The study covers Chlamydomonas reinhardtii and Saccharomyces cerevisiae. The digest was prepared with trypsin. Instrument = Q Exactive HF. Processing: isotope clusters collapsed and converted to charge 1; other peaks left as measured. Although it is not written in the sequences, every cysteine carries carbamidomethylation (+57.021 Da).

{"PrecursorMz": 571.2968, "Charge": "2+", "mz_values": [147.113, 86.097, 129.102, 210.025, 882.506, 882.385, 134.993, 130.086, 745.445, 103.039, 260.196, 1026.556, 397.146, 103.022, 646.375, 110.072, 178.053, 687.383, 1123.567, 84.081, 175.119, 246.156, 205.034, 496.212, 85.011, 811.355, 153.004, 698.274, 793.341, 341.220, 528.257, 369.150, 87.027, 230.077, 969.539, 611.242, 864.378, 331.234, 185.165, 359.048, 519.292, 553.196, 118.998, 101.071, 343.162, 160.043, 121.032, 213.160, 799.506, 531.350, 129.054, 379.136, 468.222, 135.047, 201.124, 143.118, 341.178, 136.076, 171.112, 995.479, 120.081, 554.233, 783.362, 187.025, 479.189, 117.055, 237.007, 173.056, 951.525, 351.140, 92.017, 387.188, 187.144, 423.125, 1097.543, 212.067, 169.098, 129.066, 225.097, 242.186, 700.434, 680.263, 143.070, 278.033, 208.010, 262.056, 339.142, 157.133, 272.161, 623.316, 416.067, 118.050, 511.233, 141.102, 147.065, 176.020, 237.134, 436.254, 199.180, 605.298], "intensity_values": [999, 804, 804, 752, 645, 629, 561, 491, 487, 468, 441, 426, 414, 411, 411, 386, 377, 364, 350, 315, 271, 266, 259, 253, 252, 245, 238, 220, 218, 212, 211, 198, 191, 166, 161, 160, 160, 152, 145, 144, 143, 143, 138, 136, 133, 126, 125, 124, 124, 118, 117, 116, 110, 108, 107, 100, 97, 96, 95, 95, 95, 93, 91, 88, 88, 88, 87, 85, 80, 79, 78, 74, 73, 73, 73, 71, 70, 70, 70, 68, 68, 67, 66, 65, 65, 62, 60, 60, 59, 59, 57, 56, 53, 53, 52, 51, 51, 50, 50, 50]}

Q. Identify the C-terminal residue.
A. Lysine, K.

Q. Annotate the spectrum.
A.
K-NH3 immonium	84.081
L/I immonium	86.097
H immonium	110.072
y_1-H2O	129.102
y_1-NH3	130.086
y_1	147.113
b_2	173.056
int(SL)	201.124
int(SH)	225.097
int(HV)	237.134
y_2-H2O	242.186
y_2	260.196
int(SLA)	272.161
y_3	331.234
a_4	369.150
b_4-H2O	379.136
int(DSLA)	387.188
b_4	397.146
a_5	468.222
b_5	496.212
y_5	531.350
b_6	611.242
y_6	646.375
b_7-H2O	680.263
b_7	698.274
y_7	745.445
a_8	783.362
b_8-H2O	793.341
b_8	811.355
b_9-H2O	864.378
y_8	882.506
y_9-H2O	951.525
y_9	969.539
b_10	995.479
y_10	1026.556

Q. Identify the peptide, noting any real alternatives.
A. DGSHVDSLALK, near certain

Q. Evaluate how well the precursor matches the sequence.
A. From the calculated m/z, 571.2960, an error of +1.4 ppm follows.

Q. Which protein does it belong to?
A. N-terminal acetyltransferase A complex subunit NAT1 (NAT1, P12945, Saccharomyces cerevisiae), residues 50 to 60.

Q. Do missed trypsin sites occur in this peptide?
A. No.